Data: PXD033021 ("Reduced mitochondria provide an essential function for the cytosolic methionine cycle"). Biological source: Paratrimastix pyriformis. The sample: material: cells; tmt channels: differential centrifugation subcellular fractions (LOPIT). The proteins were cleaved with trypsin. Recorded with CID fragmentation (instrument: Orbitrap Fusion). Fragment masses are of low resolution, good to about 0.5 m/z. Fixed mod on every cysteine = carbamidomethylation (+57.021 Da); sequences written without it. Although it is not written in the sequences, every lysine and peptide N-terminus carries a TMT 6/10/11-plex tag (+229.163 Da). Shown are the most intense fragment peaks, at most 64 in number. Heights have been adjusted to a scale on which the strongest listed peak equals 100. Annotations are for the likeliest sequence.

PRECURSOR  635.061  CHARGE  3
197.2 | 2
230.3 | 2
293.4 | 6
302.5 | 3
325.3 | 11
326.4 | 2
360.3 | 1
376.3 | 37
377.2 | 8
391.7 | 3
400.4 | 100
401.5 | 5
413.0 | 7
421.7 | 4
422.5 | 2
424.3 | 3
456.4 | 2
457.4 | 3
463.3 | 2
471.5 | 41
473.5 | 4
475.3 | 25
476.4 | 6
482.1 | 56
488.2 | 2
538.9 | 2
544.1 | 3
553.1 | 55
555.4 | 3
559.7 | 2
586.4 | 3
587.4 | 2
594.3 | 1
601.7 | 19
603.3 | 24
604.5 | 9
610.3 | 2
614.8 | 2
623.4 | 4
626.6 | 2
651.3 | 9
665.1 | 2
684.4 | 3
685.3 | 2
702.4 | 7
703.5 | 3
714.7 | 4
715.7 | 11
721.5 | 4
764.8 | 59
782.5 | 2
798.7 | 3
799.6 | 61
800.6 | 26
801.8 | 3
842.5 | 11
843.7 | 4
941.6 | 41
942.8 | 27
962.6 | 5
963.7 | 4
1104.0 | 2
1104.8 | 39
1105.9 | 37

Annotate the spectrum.
376.3  y1 +K
475.3  y2 +V
603.3  y3 +Q
702.4  y4 +V
799.6  y5 +P
400.4  y5²⁺
962.6  y6 +Y
482.1  y6²⁺
610.3  y9²⁺ +TGV
456.4  b2 +II
555.4  b3 +V
842.5  b6 +ETG
421.7  b6²⁺
941.6  b7 +V
471.5  b7²⁺
1104.8  b8 +Y
553.1  b8²⁺
651.3  b10²⁺ +PV
764.8  b12²⁺ +QV
457.4  y2-H2O
586.4  y3-NH3
782.5  y5-NH3
601.7  b9²⁺ or y9-H2O²⁺
377.2  y1 isotope
476.4  y2 isotope
604.5  y3 isotope
703.5  y4 isotope
800.6  y5 isotope
942.8  b7 isotope

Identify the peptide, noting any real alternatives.
IIVETGVYPVQVK
ID confidence: secure, 99%

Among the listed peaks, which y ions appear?
y1, y2, y3, y4, y5, y6 and y9.

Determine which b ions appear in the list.
b2, b3, b6, b7, b8, b10 and b12.

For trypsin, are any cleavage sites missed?
No, none.

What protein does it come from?
Carbohydrate kinase family protein (PAPYR_4994, A0ABQ8UK58), residues 256 to 268.